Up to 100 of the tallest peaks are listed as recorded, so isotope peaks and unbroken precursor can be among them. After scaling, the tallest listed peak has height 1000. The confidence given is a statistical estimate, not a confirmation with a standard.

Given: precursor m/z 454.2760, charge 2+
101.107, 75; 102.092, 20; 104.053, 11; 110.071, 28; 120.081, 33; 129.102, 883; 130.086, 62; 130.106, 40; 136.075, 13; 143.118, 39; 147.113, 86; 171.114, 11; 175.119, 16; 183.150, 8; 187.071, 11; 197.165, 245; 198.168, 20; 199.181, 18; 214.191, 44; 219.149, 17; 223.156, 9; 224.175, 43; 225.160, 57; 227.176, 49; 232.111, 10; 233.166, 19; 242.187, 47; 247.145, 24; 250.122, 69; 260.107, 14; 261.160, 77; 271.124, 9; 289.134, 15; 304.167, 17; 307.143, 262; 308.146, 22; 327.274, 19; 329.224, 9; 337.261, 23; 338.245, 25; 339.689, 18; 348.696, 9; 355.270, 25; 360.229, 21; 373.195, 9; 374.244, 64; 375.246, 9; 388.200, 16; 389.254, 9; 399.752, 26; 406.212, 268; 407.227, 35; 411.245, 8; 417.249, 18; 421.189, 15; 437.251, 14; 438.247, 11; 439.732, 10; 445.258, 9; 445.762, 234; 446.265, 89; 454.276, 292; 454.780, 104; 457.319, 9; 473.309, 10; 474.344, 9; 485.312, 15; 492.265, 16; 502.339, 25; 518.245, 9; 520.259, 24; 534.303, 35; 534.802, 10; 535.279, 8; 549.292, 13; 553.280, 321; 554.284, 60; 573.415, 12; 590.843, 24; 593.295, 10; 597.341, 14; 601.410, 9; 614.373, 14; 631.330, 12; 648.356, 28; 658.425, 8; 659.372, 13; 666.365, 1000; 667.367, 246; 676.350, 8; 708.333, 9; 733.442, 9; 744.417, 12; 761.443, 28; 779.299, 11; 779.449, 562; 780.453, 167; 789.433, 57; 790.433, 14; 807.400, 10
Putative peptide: KILFVGCK
ID confidence: firm, 99%
PTMs: none; Monoisotopic mass: 906.5361 Da; Error: +1.5 ppm; Intensity explained: 85%; Backbone bonds with an ion: 7 of 7; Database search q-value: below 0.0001; Observed mass: 906.537 Da
Peak identities: 101.107 a(1), 120.081 imm(F), 129.102 y(1)-18, 130.086 y(1)-17, 130.106 y(1)-18 13C, 147.113 y(1), 199.181 int. IL-28, 214.191 a(2), 219.149 int. FV-28, 224.175 b(2)-18, 225.160 b(2)-17, 227.176 int. IL, 232.111 y(2)-18, 233.166 int. LF-28, 242.187 b(2), 247.145 int. FV, 250.122 y(2), 260.107 int. VGC, 261.160 int. LF, 289.134 y(3)-18, 304.167 int. FVG, 307.143 y(3), 308.146 y(3) 13C, 327.274 a(3), 337.261 b(3)-18, 338.245 b(3)-17, 355.270 b(3), 360.229 int. LFV, 374.244 int. ILF, 375.246 int. ILF 13C, 388.200 y(4)-18, 406.212 y(4), 417.249 int. LFVG, 445.762 precursor-17^2+, 446.265 precursor-17^2+ 13C, 454.276 precursor^2+, 454.780 precursor^2+ 13C, 473.309 int. ILFV, 474.344 a(4), 485.312 b(4)-17, 502.339 b(4), 553.280 y(5), 554.284 y(5) 13C, 573.415 a(5), 601.410 b(5), 658.425 b(6), 666.365 y(6), 667.367 y(6) 13C, 733.442 a(7), 744.417 b(7)-17, 761.443 b(7), 779.449 y(7), 780.453 y(7) 13C

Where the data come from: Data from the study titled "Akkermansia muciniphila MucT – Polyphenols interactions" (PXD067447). Sample: Akkermansia muciniphila ATCC BAA-835. Conditions of this sample: strain: MucT (ATCC BAA-835); material: cells; medium: basal medium; treatment: vehicle control; time: 12 h. Digestion was done with trypsin. Fragmentation by HCD; spectra measured on Orbitrap Exploris 480.